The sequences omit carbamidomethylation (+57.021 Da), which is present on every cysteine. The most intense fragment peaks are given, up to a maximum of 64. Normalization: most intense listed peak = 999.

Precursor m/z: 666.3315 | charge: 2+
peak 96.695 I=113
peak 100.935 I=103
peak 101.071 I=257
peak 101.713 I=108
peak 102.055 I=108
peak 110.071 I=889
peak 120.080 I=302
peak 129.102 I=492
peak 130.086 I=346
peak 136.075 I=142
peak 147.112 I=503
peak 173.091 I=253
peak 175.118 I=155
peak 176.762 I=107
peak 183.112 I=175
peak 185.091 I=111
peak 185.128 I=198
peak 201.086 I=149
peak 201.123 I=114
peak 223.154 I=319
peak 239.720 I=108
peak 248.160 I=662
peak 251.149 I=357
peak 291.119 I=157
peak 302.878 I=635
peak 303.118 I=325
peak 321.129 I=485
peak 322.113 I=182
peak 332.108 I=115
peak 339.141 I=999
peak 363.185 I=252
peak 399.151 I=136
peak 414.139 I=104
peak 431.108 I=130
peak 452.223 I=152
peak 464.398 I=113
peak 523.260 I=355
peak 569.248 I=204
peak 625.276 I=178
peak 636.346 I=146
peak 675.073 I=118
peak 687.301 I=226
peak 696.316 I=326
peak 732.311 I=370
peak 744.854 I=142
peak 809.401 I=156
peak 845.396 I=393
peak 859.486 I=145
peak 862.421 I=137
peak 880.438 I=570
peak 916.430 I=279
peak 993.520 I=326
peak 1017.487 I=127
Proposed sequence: NSHIAIAFDDTK
Assignment confidence: very high
Calculated monoisotopic mass: 1330.6517 Da; Error: -2.5 ppm; Intensity explained: 60%; Cleavages seen: 8 of 11; Precursor neutral mass: 1330.648 Da; Stretches of unproven order: N1-H3, F8-D9
Marked peaks:
mz,ion
339.141,b3+
110.071,imm(H)
248.160,y2+
880.438,y8+
147.112,y1+
129.102,y1-H2O+
321.129,b3-H2O+
251.149,int(HI)
523.260,b5+
130.086,y1-NH3+
696.316,y6+
993.520,y9+
223.154,int(HI-CO)
120.080,imm(F)
363.185,y3+
185.128,int(IA)
322.113,b3-NH3+
625.276,y5+
809.401,y7+
452.223,b4+
636.346,b6+
862.421,y8-H2O+
332.108,int(DDT)

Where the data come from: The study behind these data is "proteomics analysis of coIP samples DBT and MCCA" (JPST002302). Species: Mus musculus. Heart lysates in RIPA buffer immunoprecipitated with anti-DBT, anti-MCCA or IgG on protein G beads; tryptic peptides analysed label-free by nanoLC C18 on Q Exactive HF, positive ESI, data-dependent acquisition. Experimental condition: genotype: wild type; treatment: IgG control pull-down. The protease used was trypsin. The method of fragmentation was HCD.